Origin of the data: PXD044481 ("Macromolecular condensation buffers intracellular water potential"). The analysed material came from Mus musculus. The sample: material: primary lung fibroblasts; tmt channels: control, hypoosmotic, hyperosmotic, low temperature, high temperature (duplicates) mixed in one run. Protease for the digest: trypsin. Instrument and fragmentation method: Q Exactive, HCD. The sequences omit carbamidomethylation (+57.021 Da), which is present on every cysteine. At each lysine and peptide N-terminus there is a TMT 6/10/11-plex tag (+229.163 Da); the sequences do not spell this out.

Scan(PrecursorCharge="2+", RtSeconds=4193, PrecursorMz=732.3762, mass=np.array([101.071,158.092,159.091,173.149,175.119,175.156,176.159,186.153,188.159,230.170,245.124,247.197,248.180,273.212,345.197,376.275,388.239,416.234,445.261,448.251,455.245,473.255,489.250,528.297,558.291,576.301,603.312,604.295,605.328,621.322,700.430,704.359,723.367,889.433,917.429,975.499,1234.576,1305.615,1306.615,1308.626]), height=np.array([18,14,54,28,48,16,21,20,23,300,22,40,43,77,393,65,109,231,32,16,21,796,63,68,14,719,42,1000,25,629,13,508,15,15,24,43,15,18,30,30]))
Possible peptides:
* SGDQNWVSVSR (confidence 0.90)
Elemental formula: C59[13C]4H99N18[15N]O21; Matched intensity: 11%; Cleavages seen: 4 of 10; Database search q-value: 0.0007; Protein: Bromodomain-containing protein 8 (Brd8, Q8R3B7); Protein positions: 34-44; Taxon: Mus musculus; Measured neutral mass: 1462.738 Da; Stretches of unproven order: S1-D3, Q4-W6, S8-S10
Fragment ions: [(230.170, "cleaved tag"), (489.250, "b3"), (159.091, "immonium W"), (175.119, "y1"), (975.499, "y8"), (917.429, "b6"), (245.124, "y2-NH3"), (101.071, "immonium Q"), (448.251, "y4"), (889.433, "a6"), (723.367, "prec-H2O^2+"), (158.092, "y1-NH3")]